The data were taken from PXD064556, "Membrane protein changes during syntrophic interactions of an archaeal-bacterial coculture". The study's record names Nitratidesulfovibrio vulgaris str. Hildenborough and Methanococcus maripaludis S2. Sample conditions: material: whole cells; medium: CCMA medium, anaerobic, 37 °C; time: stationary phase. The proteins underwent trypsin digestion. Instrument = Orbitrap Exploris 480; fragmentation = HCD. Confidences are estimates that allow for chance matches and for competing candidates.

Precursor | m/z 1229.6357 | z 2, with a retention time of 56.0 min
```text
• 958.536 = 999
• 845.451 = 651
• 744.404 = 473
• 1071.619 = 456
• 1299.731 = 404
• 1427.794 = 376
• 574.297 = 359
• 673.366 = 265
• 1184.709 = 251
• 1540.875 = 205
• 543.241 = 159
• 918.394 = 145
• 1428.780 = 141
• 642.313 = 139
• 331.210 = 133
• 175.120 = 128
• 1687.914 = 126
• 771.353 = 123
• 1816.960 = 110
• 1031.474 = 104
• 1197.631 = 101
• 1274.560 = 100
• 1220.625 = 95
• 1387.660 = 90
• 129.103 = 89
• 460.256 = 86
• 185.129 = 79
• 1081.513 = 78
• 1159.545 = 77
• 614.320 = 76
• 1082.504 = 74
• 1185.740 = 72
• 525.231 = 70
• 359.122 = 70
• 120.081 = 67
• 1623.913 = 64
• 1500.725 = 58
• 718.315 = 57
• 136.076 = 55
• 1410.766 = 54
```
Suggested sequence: ALEGGDVEM(ox)LQDLILTAVNEGVR (prob. 99%)
Elemental formula: C104H176N28O38S
Monoisotopic mass: 2457.2421 Da
Explained intensity: 91%
Cleavages seen: 17 of 22
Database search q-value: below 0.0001
Source protein: Nucleoid-associated protein DVU_3199 (DVU_3199, Q725L4)
Position in protein: 58-80
Order not fixed by the main ion series: A1-L2, E3-D6, G21-V22
Peaks accounted for: y1 175.120; b2 185.129; y3 331.210; internal-EGGD 359.122; y4 460.256; b6-H2O 525.231; b6 543.241; y5 574.297; a7 614.320; b7 642.313; y6 673.366; y7 744.404; b8 771.353; y8 845.451; b9 918.394; y9 958.536; b10 1031.474; y10 1071.619; b11 1159.545; y11 1184.709; precursor-CH4SO(2+) 1197.631; precursor-H2O(2+) 1220.625; b12 1274.560; y12 1299.731; b13 1387.660; y13-NH3 1410.766; y13 1427.794; b14 1500.725; y14 1540.875; y15-CH4SO 1623.913; y15 1687.914; y16 1816.960